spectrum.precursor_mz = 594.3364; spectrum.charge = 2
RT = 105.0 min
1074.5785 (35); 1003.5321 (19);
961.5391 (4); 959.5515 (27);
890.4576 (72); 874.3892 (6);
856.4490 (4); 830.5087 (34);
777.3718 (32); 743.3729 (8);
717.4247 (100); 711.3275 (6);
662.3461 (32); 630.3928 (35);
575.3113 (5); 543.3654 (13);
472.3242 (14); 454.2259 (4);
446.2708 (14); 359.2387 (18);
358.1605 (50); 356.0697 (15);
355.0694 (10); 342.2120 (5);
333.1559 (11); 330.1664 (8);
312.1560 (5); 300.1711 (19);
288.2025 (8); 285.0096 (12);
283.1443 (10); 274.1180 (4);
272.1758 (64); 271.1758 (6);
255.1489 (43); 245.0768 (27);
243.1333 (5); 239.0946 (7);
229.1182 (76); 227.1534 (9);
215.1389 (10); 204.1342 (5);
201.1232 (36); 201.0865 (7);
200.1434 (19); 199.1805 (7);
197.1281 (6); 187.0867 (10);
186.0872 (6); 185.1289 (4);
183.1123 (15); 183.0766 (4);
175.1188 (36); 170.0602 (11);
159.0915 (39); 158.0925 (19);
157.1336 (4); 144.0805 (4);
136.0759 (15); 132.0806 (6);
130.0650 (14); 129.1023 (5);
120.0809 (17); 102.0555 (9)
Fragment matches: immonium E 102.0555; internal AL-CO 157.1336; y1-NH3 158.0925; y1 175.1188; internal AL 185.1289; a2 201.1232; internal EL-CO 215.1389; b2 229.1182; internal EL 243.1333; internal DE 245.0768; y2-NH3 271.1758; y2 288.2025; a3 330.1664; y3-NH3 342.2120; b3 358.1605; y3 359.2387; y4 472.3242; y5 543.3654; y6 630.3928; y7 717.4247; y8 830.5087; y9 959.5515; y10 1074.5785
Best hit: IDELSSALALR
Conf.: 99%
PTMs: none
Chemical formula: C51H90N14O18
Calculated monoisotopic mass: 1186.6558 Da
Mass error: +2.1 ppm
Share of listed intensity explained: 49%
Bonds covered: 10 of 10
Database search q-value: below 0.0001
Order not shown by the fragments: none

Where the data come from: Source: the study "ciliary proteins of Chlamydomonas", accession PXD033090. Origin (species): Chlamydomonas reinhardtii. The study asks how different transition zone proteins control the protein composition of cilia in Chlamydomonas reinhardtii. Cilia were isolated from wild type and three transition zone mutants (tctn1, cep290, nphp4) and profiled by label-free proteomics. Experimental condition: strain: 21gr (CC-1690, mt+); genotype: wild type; material: cilia. Proteolytic enzyme: trypsin. Setup: Q Exactive HF, HCD.